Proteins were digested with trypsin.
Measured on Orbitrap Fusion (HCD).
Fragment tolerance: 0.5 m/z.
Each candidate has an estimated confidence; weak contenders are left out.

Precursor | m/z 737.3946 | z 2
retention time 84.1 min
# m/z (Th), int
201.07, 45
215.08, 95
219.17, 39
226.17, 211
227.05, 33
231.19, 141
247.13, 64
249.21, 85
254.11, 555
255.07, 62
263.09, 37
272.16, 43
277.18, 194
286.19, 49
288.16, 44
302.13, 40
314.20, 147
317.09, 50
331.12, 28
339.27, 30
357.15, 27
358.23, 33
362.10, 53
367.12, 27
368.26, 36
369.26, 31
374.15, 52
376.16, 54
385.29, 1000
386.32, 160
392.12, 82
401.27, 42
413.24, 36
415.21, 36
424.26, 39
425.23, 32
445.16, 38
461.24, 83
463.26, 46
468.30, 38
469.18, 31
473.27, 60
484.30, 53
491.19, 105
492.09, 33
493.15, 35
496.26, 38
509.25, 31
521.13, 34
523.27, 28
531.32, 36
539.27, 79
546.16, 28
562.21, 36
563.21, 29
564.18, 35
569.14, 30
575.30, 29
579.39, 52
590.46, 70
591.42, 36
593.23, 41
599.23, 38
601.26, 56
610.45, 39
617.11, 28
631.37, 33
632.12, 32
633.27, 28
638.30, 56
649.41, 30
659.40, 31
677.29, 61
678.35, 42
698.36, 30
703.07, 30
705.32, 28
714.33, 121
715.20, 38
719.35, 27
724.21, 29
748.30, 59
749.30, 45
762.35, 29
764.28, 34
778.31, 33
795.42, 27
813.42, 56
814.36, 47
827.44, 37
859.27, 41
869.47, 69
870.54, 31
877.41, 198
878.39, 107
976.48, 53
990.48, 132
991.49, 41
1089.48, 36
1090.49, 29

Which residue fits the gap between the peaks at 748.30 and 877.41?
The gap is 129.11, which matches glutamate (E), residue mass 129.04.

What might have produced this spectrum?
YIDEGVAELVPGVL, probability 99%

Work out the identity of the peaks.
231.19 = y2, 249.21 = a2, 277.18 = b2, 288.16 = y3, 374.15 = b3-18, 385.29 = y4, 386.32 = y4 13C, 392.12 = b3, 484.30 = y5, 579.39 = y6-18, 649.41 = a6, 659.40 = b6-18, 677.29 = b6, 748.30 = b7, 877.41 = b8, 878.39 = b8 13C, 990.48 = b9, 991.49 = b9 13C, 1089.48 = b10, 1090.49 = b10 13C

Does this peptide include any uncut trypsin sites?
None were missed.

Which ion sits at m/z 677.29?
The ion b6 accounts for m/z 677.29: the first 6 residues (YIDEGV), charge 1+.